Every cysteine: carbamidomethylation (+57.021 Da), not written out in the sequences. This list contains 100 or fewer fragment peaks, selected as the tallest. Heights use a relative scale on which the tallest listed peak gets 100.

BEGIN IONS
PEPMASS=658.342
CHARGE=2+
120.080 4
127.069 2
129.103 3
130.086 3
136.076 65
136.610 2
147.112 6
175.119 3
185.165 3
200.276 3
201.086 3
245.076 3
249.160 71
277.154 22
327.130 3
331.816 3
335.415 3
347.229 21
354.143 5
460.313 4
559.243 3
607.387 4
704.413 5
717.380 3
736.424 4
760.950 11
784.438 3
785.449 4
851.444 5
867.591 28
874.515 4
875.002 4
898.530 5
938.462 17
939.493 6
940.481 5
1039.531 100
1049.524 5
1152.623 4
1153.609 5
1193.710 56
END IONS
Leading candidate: YLTSDEFISLK, probability 99%
Mods: none; Theoretical neutral mass: 1314.6707 Da; Matched intensity: 62%; Bonds covered: 8 of 10; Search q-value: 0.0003; Neutral mass: 1314.669 Da
Annotation:
120.080 imm F
129.103 y1-18
130.086 y1-17
136.076 imm Y
147.112 y1
245.076 int(DE)
249.160 a2
277.154 b2
347.229 y3
460.313 y4
607.387 y5
736.424 y6
851.444 y7
1039.531 y9
1152.623 y10

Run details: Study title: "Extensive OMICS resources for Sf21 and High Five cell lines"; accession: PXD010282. Species in the dataset: Spodoptera frugiperda and Trichoplusia ni. Enzyme: trypsin. Where isotope peaks gave a fragment's charge, it was converted to its singly charged m/z.